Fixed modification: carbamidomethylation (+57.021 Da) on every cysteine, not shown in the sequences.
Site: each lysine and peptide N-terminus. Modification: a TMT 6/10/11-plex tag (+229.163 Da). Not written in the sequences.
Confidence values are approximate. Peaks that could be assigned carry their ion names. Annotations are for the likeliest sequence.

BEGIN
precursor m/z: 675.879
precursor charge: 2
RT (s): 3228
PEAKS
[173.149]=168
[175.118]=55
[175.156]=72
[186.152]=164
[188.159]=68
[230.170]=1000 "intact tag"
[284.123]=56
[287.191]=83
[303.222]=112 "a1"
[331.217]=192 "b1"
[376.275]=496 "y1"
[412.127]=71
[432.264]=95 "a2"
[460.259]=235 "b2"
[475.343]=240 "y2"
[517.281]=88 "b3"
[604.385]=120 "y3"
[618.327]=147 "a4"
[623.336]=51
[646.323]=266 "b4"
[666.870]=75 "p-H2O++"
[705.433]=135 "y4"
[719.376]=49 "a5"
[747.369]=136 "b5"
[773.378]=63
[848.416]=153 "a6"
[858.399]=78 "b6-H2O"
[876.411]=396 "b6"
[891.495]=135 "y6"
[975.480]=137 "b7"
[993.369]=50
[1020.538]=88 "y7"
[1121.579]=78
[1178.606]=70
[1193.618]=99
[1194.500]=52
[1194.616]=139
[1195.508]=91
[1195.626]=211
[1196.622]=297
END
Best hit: TEGETEVK (confident, 99%)
Modifications: only the fixed ones
Calculated monoisotopic mass: 1349.7444 Da
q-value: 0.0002
Protein match: Spermatid perinuclear RNA-binding protein (STRBP, Q96SI9)
Measured neutral mass: 1349.743 Da
Order not fixed by the main ion series: none

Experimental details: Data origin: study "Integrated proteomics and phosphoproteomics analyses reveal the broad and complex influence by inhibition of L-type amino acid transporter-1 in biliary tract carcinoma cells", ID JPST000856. In terms of species, the sample is from Homo sapiens. Protease: trypsin. Measurements were performed with Q Exactive as the instrument.